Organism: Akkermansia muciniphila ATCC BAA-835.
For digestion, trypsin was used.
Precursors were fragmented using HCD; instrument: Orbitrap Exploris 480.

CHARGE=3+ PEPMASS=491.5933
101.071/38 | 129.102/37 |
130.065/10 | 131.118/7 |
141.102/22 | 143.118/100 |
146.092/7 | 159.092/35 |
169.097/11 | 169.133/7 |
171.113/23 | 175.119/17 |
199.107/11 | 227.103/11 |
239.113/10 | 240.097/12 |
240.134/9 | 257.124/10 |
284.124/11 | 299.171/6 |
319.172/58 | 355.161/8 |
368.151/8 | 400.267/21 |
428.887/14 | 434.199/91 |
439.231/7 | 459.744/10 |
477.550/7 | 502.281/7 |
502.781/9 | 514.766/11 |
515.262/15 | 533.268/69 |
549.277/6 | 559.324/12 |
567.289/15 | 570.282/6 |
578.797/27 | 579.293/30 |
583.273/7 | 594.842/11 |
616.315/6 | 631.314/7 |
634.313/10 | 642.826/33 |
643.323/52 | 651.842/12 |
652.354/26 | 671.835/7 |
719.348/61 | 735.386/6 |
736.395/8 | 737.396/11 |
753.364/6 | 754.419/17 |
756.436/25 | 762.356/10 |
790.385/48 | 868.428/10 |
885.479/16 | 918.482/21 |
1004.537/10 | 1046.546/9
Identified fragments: 101.071 (imm. Q), 143.118 (a2), 159.092 (imm. W), 171.113 (b2), 175.119 (y1), 257.124 (internal QQ), 299.171 (b3), 319.172 (y3), 434.199 (y4), 459.744 (y8^2), 514.766 (y9-18^2), 515.262 (y5-18), 533.268 (y5), 578.797 (y10-18^2), 579.293 (y10-17^2), 642.826 (y11-18^2), 643.323 (y11-17^2), 719.348 (y6), 737.396 (b7-17), 754.419 (b7), 790.385 (y7), 918.482 (y8), 1046.546 (y9)
Candidates: {"GLQQQKAWVDSGR": "99%"}
Calculated mass: 1471.7532 Da
Precursor error: +3.3 ppm
Explained intensity: 63%
Cleavages seen: 10 of 12
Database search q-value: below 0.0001
Source protein: Pyruvate flavodoxin/ferredoxin oxidoreductase domain protein (Amuc_0799, B2UQ98)
Position in protein: 1099-1111
Organism: Akkermansia muciniphila
Order not shown by the fragments: G1-L2, S11-G12